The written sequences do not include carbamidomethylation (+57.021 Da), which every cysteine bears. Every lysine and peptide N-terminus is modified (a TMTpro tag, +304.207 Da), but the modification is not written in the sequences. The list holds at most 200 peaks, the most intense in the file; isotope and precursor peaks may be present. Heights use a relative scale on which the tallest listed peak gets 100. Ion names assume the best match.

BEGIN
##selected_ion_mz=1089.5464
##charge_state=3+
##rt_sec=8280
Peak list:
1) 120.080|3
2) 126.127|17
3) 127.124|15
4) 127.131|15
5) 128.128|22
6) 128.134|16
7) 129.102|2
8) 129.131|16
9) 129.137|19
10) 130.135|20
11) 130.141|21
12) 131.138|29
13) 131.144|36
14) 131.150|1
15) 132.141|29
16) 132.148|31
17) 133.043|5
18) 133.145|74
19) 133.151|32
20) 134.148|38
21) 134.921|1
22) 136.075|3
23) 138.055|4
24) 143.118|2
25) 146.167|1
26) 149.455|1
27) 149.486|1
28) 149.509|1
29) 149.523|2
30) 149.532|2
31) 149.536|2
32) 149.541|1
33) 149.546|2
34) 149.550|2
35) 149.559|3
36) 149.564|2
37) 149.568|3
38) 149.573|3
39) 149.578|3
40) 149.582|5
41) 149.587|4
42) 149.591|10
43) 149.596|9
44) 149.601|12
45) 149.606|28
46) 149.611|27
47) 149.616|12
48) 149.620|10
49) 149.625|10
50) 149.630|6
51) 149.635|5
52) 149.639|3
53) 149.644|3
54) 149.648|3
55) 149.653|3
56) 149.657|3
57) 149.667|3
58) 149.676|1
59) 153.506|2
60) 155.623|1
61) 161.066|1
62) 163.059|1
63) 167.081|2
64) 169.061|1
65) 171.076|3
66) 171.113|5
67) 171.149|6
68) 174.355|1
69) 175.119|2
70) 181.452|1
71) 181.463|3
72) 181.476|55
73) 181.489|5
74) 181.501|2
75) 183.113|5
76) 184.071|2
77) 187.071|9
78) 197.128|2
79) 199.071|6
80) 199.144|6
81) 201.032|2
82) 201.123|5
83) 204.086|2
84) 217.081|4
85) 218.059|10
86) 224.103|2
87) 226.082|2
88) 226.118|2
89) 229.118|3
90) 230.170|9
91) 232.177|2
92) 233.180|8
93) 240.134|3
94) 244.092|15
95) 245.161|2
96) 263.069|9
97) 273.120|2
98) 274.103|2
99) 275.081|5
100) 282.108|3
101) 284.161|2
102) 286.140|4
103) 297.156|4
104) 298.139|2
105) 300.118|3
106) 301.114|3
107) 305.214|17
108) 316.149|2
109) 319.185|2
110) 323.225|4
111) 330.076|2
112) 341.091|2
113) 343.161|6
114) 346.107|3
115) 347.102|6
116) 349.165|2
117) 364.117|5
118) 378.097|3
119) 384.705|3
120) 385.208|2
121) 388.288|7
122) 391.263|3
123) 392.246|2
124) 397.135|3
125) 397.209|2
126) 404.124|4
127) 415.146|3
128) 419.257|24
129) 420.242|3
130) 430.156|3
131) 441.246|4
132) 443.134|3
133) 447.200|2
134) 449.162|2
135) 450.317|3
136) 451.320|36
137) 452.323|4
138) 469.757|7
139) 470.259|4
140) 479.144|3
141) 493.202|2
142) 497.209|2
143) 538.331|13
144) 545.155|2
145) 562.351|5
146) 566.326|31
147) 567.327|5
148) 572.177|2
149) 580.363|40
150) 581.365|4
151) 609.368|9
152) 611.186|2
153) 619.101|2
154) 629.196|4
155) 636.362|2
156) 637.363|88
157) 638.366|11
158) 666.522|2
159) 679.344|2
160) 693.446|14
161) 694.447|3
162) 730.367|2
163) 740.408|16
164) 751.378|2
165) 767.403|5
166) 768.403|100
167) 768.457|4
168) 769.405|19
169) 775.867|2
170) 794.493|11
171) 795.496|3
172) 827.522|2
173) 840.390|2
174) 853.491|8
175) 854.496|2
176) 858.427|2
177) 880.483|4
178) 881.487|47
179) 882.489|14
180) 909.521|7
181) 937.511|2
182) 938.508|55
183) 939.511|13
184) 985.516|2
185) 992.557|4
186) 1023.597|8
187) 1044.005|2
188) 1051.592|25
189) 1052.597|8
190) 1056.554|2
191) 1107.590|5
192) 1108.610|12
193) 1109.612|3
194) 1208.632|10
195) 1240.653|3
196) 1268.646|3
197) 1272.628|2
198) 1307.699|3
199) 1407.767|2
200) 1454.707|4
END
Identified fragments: 451.320 is y1, 580.363 is y2, 693.446 is y3, 794.493 is y4, 909.521 is y5, 1056.554 is y6, 1272.628 is y8, 419.257 is b1, 566.326 is b2, 637.363 is b3, 768.403 is b4, 881.487 is b5, 938.508 is b6, 1051.592 is b7, 1108.610 is b8, 1268.646 is b9, 1454.707 is b11, 562.351 is y2-H2O, 992.557 is y6-CH4SO, 1107.590 is y7-CH4SO, 1208.632 is y8-CH4SO, 1307.699 is y9-CH4SO, 751.378 is b4-NH3, 391.263 is a1, 538.331 is a2, 609.368 is a3, 740.408 is a4, 853.491 is a5, 1023.597 is a7, 1240.653 is a9, 143.118 is int IG-CO, 169.061 is int GE-H2O, 171.113 is int IG, 171.149 is int VV-CO, 183.113 is int VT-H2O, 187.071 is int GE, 199.071 is int TD-H2O, 199.144 is int VV, 201.123 is int VT, 217.081 is int TD, 218.059 is int GC, 226.082 is int GEG-H2O, 229.118 is int EV, 244.092 is int GEG, 263.069 is int DM[+15.9949], 275.081 is int GCG, 286.140 is int GEV, 298.139 is int VTD-H2O, 301.114 is int GEGG, 316.149 is int VTD, 343.161 is int GGEV, 346.107 is int TDM[+15.9949]-H2O, 347.102 is int CGE, 364.117 is int TDM[+15.9949], 378.097 is int DM[+15.9949]D, 385.208 is int GEVV, 404.124 is int GCGE, 479.144 is int TDM[+15.9949]D, 120.080 is imm. F, 133.043 is imm. C(cam), 305.214 is intact tag, 126.127 is tag reporter, 127.124 is tag reporter, 127.131 is tag reporter, 128.128 is tag reporter, 128.134 is tag reporter, 129.131 is tag reporter, 129.137 is tag reporter, 130.135 is tag reporter, 130.141 is tag reporter, 131.138 is tag reporter, 131.144 is tag reporter, 131.150 is tag reporter, 132.141 is tag reporter, 132.148 is tag reporter, 133.145 is tag reporter, 133.151 is tag reporter, 134.148 is tag reporter, 452.323 is y1 iso1, 567.327 is b2 iso1, 581.365 is y2 iso1, 638.366 is b3 iso1, 694.447 is y3 iso1, 769.405 is b4 iso1, 795.496 is y4 iso1, 854.496 is a5 iso1, 882.489 is b5 iso1, 939.511 is b6 iso1, 1052.597 is b7 iso1, 1109.612 is b8 iso1
Shortlist:
1. NFAMIGLGCGEGGEVVVTDM[+15.9949]DTIEK [0.99]
PTMs: oxidation on M20; Calculated mass: 3265.6166 Da; Error: +0.2 ppm; Explained intensity: 74%; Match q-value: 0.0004

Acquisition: The study's record names Homo sapiens and Mus musculus. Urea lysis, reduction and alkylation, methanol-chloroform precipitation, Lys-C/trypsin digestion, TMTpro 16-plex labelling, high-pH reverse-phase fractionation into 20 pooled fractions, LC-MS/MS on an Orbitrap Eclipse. The sample: run type: fraction series; material: hippocampus; tmt channels: wild type and Crbn knockout mice (4 each); fraction: 7. Enzymatic digestion was performed using trypsin. Fragmentation: HCD; instrument: Orbitrap Eclipse.